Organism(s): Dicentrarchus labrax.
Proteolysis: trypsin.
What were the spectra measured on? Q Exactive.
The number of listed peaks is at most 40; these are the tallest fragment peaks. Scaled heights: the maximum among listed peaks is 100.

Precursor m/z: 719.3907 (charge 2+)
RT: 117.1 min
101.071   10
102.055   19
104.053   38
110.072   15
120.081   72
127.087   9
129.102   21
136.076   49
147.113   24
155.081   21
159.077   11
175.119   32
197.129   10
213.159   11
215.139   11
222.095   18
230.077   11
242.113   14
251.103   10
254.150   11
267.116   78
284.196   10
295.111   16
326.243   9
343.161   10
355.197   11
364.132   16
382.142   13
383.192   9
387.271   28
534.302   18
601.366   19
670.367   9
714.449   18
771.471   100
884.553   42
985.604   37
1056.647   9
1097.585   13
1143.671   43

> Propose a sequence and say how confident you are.
MYSATLGLVDIVR [near certain, 99%]

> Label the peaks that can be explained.
| m/z | ion |
|---|---|
| 104.053 | Imm-M |
| 136.076 | Imm-Y |
| 159.077 | SA internal |
| 175.119 | y(1) |
| 197.129 | TL-H2O internal |
| 213.159 | LV internal |
| 215.139 | TL internal |
| 251.103 | YS internal |
| 267.116 | a(2) |
| 284.196 | LGL internal |
| 295.111 | b(2) |
| 364.132 | b(3)-H2O |
| 382.142 | b(3) |
| 387.271 | y(3) |
| 601.366 | y(5) |
| 714.449 | y(6) |
| 771.471 | y(7) |
| 884.553 | y(8) |
| 985.604 | y(9) |
| 1056.647 | y(10) |
| 1143.671 | y(11) |

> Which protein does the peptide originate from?
Poly [ADP-ribose] polymerase (A0A8C4HHY2), residues 552 to 564 (not unique: other genes encoding it, 6).

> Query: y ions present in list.
y1, y3, y5, y6, y7, y8, y9, y10 and y11.